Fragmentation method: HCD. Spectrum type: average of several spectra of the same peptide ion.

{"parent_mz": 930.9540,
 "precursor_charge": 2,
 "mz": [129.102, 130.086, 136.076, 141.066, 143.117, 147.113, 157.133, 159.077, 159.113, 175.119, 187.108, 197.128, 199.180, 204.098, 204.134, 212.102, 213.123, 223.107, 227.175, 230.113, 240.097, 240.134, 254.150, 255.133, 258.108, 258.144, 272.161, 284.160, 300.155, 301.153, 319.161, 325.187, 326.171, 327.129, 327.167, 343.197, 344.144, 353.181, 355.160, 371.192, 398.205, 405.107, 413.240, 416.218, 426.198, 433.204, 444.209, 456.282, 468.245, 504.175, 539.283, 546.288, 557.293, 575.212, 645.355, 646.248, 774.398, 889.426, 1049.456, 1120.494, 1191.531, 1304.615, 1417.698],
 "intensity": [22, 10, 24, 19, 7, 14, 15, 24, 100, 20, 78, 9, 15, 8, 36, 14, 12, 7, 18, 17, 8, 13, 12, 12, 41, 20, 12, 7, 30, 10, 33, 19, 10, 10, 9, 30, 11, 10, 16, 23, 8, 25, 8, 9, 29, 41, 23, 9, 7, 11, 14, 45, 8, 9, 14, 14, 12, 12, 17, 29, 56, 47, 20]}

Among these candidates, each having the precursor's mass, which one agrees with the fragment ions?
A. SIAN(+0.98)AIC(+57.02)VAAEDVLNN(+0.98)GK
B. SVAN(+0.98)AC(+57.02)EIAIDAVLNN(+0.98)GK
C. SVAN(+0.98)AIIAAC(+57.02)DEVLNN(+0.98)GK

Select C (SVAN(+0.98)AIIAAC(+57.02)DEVLNN(+0.98)GK).

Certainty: 0.99
Matched peaks: 147.113 y1; 204.134 y2; 319.161 y3; 433.204 y4; 546.288 y5; 645.355 y6; 774.398 y7; 889.426 y8; 1049.456 y9; 1120.494 y10; 1191.531 y11; 1304.615 y12; 1417.698 y13; 187.108 b2; 258.144 b3; 444.209 b5; 557.293 b6; 129.102 y1-H2O; 130.086 y1-NH3; 301.153 y3-H2O; 240.134 b3-H2O; 355.160 b4-H2O; 426.198 b5-H2O; 539.283 b6-H2O; 159.113 a2; 416.218 a5; 199.180 internal II-CO; 227.175 internal II; 258.108 internal AN(+0.98)A; 300.155 internal N(+0.98)AI; 344.144 internal DEV; 371.192 internal AN(+0.98)AI; 405.107 internal C(+57.02)DE; 413.240 internal N(+0.98)AII; 504.175 internal C(+57.02)DEV